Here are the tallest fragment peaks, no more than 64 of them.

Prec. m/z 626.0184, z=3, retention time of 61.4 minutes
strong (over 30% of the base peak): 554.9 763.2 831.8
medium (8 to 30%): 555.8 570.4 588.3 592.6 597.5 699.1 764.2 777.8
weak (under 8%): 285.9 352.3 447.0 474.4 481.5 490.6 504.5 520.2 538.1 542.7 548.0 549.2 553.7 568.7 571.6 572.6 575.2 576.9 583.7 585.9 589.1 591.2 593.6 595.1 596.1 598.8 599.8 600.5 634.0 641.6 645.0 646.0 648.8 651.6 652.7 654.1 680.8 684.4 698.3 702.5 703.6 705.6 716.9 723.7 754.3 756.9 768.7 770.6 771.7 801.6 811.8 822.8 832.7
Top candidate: TLHETRPTAVSLPNALR
Match probability: 99%
PTMs: none
Molecular formula: C81H138N26O25
Theoretical neutral mass: 1875.0326 Da
Precursor mass error: +0.4 ppm
Explained intensity: 54%
Observed mass: 1875.033 Da
Order not fixed by the main ion series: T5-V10, P13-R17
Explained peaks: 570.4 (y5), 770.6 (y7), 763.2 (y14^2+), 831.8 (y15^2+), 554.9 (y15^3+), 592.6 (y16^3+), 481.5 (b4), 597.5 (b11^2+), 571.6 (y5 M+1)

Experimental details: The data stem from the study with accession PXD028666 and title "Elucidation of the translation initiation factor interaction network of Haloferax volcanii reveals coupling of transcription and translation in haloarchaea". Taxon: Haloferax volcanii. Sample conditions: material: cytoplasmic extract, nickel affinity eluate; extract: His6-tag co-affinity isolation, tryptic digest. The digest was prepared with trypsin. Acquired on LTQ Orbitrap Velos with CID. The fragment scans are low resolution (about ±0.5 m/z).